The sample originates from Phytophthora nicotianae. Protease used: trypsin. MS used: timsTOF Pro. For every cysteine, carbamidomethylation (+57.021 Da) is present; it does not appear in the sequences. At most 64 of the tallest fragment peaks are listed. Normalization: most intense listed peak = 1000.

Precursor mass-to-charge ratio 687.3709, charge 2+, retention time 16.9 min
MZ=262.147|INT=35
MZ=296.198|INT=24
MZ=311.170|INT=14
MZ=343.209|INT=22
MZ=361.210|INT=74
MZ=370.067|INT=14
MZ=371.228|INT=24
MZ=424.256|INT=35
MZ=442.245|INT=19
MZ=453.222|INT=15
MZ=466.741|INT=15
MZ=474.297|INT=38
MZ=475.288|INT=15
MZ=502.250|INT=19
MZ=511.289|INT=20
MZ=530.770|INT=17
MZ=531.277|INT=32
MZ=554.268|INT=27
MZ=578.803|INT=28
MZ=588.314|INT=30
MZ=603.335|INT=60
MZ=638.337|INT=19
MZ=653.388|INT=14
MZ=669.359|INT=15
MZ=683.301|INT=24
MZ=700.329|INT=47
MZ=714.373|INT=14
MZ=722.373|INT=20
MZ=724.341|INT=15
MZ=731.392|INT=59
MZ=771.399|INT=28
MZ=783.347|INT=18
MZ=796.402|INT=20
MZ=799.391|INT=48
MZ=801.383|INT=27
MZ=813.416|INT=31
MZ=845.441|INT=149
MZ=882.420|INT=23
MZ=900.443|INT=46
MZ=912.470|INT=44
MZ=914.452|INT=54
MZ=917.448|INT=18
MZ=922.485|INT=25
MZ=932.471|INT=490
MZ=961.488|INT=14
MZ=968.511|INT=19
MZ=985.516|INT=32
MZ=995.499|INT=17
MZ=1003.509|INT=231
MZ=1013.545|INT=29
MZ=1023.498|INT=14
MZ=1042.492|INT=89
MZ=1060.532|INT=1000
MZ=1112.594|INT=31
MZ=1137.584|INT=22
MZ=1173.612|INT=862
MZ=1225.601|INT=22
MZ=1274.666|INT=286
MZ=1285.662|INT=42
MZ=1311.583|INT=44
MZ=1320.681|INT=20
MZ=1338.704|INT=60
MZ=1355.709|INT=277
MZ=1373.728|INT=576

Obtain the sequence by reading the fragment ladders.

The precursor ion at m/z 687.3709 carries charge 2+, so its neutral mass is 1372.727 Da.

The y ions, taken from the C-terminus, build up from water plus a proton (19.018):
y 361.210: +342.192 = a gap that could be R + W
y 474.297: +113.087 = L/I
y 603.335: +129.038 = E
y 731.392: +128.057 = Q
y 845.441: +114.049 = N
y 932.471: +87.030 = S
y 1003.509: +71.038 = A
y 1060.532: +57.023 = G
y 1173.612: +113.080 = L/I
y 1274.666: +101.054 = T
From the last y ion up to MH+: 99.07 = V

For the b series, read from the N-terminus and start from a proton (1.007):
b 371.228: +370.221 = an open gap
b 771.399: +400.171 = an open gap
b 900.443: +129.044 = E
b 1013.545: +113.102 = L/I
b 1112.594: +99.049 = V
From the end of the b ladder to the whole peptide (MH+, less water): 243.13 = a gap that could be D + K, or R + S

Together the steps give VTLGASNQELV<243.13>, with each open stretch written as its mass. L is written for L/I.

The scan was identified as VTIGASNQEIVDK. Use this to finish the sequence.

DK accounts for the 243.13 gap (calc. 243.122).
The peptide's calculated mass is 1372.720 Da.

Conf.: very high, 99%
Peak annotations:
  1060.532 y10
  1173.612 y11
  1373.728 precursor
  932.471 y8
  1274.666 y12
  1003.509 y9
  845.441 y7
  361.210 y3
  603.335 y5
  731.392 y6
  914.452 y8-H2O
  900.443 b9
  474.297 y4
  424.256 b5-H2O
  1112.594 b11
  1013.545 b10
  771.399 b8
  578.803 y11-NH3^2
  296.198 b3-H2O
  371.228 b4
  882.420 b9-H2O
  511.289 b6-H2O
  502.250 y9^2
  530.770 y10^2
  466.741 y8^2
  714.373 y6-NH3